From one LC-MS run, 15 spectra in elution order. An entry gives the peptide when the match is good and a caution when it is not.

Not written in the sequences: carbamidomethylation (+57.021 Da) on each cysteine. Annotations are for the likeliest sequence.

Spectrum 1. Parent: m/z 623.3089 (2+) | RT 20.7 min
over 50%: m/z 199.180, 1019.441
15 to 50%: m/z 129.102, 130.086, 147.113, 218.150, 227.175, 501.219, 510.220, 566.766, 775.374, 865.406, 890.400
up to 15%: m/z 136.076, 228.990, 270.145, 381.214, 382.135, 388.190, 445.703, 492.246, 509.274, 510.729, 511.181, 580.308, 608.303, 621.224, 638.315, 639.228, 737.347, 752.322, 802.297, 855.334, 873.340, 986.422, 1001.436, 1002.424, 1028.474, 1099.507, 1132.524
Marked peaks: none made
Plausible peptides: no confident match

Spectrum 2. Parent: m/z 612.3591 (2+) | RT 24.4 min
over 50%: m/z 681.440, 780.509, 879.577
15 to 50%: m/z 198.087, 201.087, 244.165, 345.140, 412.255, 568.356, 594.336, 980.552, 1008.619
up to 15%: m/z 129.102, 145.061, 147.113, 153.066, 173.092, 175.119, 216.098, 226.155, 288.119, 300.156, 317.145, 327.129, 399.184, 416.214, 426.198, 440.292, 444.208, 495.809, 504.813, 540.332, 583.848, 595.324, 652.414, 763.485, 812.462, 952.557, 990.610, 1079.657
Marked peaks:
  147.113 y1 +K
  244.165 y2 +P
  412.255 y4 +PA
  568.356 y5 +R
  681.440 y6 +L
  780.509 y7 +V
  879.577 y8 +V
  440.292 y8^2
  1008.619 y9 +E
  504.813 y9^2
  1079.657 y10 +A
  540.332 y10^2
  583.848 y11^2 +S
  145.061 b2 +GS
  216.098 b3 +A
  345.140 b4 +E
  444.208 b5 +V
  812.462 b8 +VLR
  980.552 b10 +PA
  129.102 y1-H2O
  226.155 y2-H2O
  763.485 y7-NH3
  990.610 y9-H2O
  495.809 y9-H2O^2
  198.087 b3-H2O
  327.129 b4-H2O
  426.198 b5-H2O
  317.145 a4
  416.214 a5
  952.557 a10
  173.092 internal AE-CO
  201.087 internal AE
  288.119 internal SAE
  300.156 internal AEV
Plausible peptides:
1. GSAEVVLRPAPK - 99%
Elemental formula: C54H94N16O16

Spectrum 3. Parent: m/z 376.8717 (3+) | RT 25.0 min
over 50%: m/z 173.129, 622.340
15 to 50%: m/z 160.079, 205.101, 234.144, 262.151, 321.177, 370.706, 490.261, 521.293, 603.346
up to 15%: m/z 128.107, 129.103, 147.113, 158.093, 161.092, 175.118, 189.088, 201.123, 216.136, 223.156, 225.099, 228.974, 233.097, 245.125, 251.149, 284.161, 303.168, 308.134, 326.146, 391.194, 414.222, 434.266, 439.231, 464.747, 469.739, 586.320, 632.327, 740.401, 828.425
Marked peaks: none made
Plausible peptides: no reliable match

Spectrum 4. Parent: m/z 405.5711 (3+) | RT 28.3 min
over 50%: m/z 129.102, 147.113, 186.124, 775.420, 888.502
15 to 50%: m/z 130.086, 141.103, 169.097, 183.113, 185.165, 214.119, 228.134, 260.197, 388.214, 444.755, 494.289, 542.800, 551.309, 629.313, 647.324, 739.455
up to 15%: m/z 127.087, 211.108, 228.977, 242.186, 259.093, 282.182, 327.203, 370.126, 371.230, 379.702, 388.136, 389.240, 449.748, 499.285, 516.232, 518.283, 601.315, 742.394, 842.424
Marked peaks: none made
Plausible peptides: none found

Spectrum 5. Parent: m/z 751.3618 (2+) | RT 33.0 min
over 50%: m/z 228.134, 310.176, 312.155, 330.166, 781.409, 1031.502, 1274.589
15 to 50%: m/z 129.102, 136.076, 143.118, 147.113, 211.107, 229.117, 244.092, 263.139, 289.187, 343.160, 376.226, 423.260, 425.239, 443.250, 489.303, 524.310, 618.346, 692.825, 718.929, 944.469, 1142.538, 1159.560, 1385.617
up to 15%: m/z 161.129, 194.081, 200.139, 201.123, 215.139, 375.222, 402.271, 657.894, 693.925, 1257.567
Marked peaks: none made
Plausible peptides: none found

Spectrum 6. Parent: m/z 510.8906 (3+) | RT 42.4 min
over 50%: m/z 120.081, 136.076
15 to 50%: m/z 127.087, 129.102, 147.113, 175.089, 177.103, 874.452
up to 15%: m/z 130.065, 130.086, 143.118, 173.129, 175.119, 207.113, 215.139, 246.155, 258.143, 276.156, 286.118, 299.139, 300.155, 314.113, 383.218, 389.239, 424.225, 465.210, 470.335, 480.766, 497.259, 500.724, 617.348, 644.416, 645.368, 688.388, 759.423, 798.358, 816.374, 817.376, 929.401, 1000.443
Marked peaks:
  175.119 y1 +R
  246.155 y2 +A
  383.218 y3 +H
  497.259 y4 +N
  798.358 y7 +D[-18.0106]GF
  929.401 y8 +M
  465.210 y8^2
  1000.443 y9 +A
  500.724 y9^2
  177.103 a2
  120.081 imm. F
  136.076 imm. Y
Plausible peptides:
1. GFYYAMD[-18.0106]GFNHAR - 80%

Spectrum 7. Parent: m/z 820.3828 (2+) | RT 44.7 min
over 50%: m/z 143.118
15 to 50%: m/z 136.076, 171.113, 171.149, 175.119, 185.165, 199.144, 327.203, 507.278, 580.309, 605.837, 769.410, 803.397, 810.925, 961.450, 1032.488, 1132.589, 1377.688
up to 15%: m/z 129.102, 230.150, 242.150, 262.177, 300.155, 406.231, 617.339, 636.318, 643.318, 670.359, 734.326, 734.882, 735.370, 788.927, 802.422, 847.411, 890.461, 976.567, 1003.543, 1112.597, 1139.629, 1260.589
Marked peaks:
  175.119 y1 +R
  734.326 y6
  847.411 y7 +I
  961.450 y8 +N
  1032.488 y9 +A
  1260.589 y11 +DL
  136.076 imm. Y
Plausible peptides:
1. YSGADLANICQEAAR with an M+1 precursor - 65%
2. YSGADLANLCQEAAR with an M+1 precursor - 25%

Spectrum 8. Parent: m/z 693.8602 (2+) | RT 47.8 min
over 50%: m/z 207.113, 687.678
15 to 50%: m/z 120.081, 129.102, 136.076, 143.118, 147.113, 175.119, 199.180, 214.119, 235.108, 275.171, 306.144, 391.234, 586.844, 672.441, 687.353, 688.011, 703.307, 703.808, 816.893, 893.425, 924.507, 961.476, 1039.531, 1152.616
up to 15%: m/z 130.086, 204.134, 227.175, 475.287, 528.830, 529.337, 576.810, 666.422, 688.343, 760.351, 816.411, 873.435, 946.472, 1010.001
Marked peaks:
  147.113 y1 +K
  666.422 y5
  924.507 y7 +EE
  1039.531 y8 +D
  1152.616 y9 +L
  576.810 y9^2
  235.108 b2 +SF
  129.102 y1-H2O
  130.086 y1-NH3
  207.113 a2
  120.081 imm. F
  136.076 imm. Y
Plausible peptides:
1. SFLDEETK[+14.0157]YLK - 85%
Elemental formula: C64H99N13O21

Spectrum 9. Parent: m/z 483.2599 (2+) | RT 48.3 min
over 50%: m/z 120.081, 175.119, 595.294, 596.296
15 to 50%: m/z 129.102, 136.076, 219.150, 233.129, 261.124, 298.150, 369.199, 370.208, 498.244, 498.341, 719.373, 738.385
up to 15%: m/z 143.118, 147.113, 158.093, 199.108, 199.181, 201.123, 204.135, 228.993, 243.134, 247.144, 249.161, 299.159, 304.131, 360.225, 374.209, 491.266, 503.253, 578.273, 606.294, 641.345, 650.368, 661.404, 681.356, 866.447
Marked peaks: none made
Plausible peptides: unassigned

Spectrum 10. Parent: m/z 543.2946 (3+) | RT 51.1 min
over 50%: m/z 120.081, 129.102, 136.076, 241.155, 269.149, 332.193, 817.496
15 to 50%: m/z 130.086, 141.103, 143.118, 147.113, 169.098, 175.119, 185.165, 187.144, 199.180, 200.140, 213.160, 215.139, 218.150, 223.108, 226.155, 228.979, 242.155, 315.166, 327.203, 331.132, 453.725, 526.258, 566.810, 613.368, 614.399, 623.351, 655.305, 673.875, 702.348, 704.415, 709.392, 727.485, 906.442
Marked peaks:
  175.119 y1 +R
  526.258 y4 +YTS
  655.305 y5 +E
  242.155 b2 +LQ
  120.081 imm. F
  136.076 imm. Y
Plausible peptides:
1. LQLK[+14.0157]TVFEEYTSR - 30%
2. LQLKTVFE[+14.0157]EYTSR - 10%

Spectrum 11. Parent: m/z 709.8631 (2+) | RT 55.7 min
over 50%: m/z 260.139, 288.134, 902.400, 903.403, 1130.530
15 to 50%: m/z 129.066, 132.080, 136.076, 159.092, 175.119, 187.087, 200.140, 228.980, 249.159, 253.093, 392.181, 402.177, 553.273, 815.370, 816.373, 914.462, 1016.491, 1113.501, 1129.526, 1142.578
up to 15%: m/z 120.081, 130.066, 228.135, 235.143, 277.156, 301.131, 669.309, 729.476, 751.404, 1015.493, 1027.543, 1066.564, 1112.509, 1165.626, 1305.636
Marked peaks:
  751.404 y6
  914.462 y7 +Y
  1027.543 y8 +L
  1142.578 y9 +D
  1305.636 y10 +Y
  277.156 b2 +IY
  392.181 b3 +D
  200.140 y2-H2O
  249.159 a2
  136.076 imm. Y
Plausible peptides:
1. IYDLYNE[+14.0157]YIAK - 65%

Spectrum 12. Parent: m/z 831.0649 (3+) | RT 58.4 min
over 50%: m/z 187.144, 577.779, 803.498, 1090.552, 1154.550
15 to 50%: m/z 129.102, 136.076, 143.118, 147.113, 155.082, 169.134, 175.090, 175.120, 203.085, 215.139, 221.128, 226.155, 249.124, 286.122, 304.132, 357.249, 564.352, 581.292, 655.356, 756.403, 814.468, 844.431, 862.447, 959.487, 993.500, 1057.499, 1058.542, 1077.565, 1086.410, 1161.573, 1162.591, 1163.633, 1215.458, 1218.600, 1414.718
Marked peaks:
  147.113 y1 +K
  1057.499 y9
  1154.550 y10 +P
  577.779 y10^2
  203.085 b2 +MA
  304.132 b3 +T
  129.102 y1-H2O
  993.500 y9-CH4SO
  1090.552 y10-CH4SO
  286.122 b3-H2O
  1218.600 b11-H2O
  175.090 a2
  655.356 internal PKPFAN
  136.076 imm. Y
Plausible peptides:
1. MATFMPKPFANTPGSS[+27.9949]M[+15.9949]DIYLK - 15%
2. MATFMPKPFANTPGS[+27.9949]SM[+15.9949]DIYLK - 15%

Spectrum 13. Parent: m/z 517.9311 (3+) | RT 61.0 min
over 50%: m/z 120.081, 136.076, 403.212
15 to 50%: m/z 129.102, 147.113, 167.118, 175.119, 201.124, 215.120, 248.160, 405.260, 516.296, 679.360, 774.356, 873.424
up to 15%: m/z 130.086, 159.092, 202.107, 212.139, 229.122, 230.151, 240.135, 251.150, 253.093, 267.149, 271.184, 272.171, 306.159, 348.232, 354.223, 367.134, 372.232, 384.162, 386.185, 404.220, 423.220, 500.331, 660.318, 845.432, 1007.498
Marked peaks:
  175.119 y1 +R
  306.159 y2 +M
  403.212 y3 +P
  202.107 y3^2
  516.296 y4 +I
  679.360 y5 +Y
  1007.498 y8 +DNV
  660.318 b5
  774.356 b6 +N
  873.424 b7 +V
  386.185 y3-NH3
  267.149 a2
  845.432 a7
  251.150 internal IH
  253.093 internal HD
  367.134 internal HDN
  120.081 imm. F
  136.076 imm. Y
Plausible peptides:
1. FFIHDNVYIPMR - 99%
Elemental formula: C74H106N18O17S

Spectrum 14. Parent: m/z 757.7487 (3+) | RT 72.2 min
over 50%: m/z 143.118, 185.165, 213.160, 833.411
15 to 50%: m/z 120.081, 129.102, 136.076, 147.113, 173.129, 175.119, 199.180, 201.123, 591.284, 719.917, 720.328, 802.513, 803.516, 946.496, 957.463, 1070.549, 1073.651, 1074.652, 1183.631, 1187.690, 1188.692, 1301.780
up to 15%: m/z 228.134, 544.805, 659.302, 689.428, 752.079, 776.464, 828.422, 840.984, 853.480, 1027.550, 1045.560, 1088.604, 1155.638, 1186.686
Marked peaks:
  175.119 y1 +R
  591.284 y5
  720.328 y6 +E
  833.411 y7 +L
  946.496 y8 +I
  1088.604 y9 +K[+14.0157]
  544.805 y9^2
  201.123 b2 +TV
  828.422 b7
  957.463 b8 +E
  1070.549 b9 +I
  1183.631 b10 +L
  719.917 b12^2 +K[+14.0157]I
  776.464 b13^2 +L
  840.984 b14^2 +E
  1027.550 y17-NH3^2
  173.129 a2
  1155.638 a10
  752.079 p-NH3^3
  228.134 internal QV
Plausible peptides:
1. TVEQVRDEILK[+14.0157]ILESSQNR - 90%
Elemental formula: C96H167N29O34

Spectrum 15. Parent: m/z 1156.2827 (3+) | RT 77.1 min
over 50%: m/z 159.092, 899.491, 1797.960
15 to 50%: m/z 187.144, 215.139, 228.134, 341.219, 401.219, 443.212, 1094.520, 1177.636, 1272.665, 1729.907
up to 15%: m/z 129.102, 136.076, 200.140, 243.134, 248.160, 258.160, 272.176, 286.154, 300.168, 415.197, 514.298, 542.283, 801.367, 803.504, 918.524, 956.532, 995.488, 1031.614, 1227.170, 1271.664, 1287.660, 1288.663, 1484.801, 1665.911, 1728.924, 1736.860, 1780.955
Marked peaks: none made
Plausible peptides: no peptide assigned

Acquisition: Experimental condition: organism: Metallosphaera javensis; material: whole cells; treatment: none (host monoculture). The protein sample was treated with trypsin for digestion. The peptide ions were fragmented by HCD; the mass spectrometer was Orbitrap Exploris 480.